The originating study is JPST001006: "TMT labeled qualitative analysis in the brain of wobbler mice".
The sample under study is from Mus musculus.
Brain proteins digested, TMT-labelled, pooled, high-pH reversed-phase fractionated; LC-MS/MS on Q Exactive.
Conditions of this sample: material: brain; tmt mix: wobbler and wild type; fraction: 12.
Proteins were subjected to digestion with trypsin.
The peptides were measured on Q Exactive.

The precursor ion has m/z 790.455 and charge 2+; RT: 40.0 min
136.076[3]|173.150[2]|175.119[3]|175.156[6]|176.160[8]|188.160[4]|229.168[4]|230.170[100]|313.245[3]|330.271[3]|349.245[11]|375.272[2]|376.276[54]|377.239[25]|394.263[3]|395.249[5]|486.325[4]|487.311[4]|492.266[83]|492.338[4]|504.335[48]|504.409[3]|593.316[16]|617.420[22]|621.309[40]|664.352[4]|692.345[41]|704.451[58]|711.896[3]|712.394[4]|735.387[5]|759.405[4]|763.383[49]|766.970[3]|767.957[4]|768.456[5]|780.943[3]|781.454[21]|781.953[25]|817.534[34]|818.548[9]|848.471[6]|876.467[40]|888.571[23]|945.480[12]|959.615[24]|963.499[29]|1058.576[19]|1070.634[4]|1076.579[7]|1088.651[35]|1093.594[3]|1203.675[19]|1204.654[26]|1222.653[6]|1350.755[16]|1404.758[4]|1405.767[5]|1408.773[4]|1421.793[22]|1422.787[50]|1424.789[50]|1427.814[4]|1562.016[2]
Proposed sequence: (tmt)-FDEAALSIQK(tmt) - very high, 99%
Modified residues: a TMT 6/10/11-plex tag on the N-terminus and a TMT 6/10/11-plex tag on K10; Chemical formula: C66[13C]8H120N14[15N]2O21; Matched intensity: 76%; Bond coverage: 9 of 9; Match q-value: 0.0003; Protein's organism: Mus musculus
Assignments: intact tag (230.170), b2 (492.266), y4 (704.451), y1 (376.276), b5 (763.383), y2 (504.335), b4 (692.345), b6 (876.467), b3 (621.309), y8 (1088.651), y5 (817.534), b7 (963.499), b1 (377.239), precursor-NH3++ (781.953), y7 (959.615), y6 (888.571), y3 (617.420), precursor-H2O++ (781.454), b8-H2O (1058.576), y9 (1203.675), a3 (593.316), b7-H2O (945.480), a1 (349.245), b8 (1076.579), a6 (848.471), a5 (735.387), y2-H2O (486.325), y2-NH3 (487.311), a4 (664.352), y8-H2O (1070.634)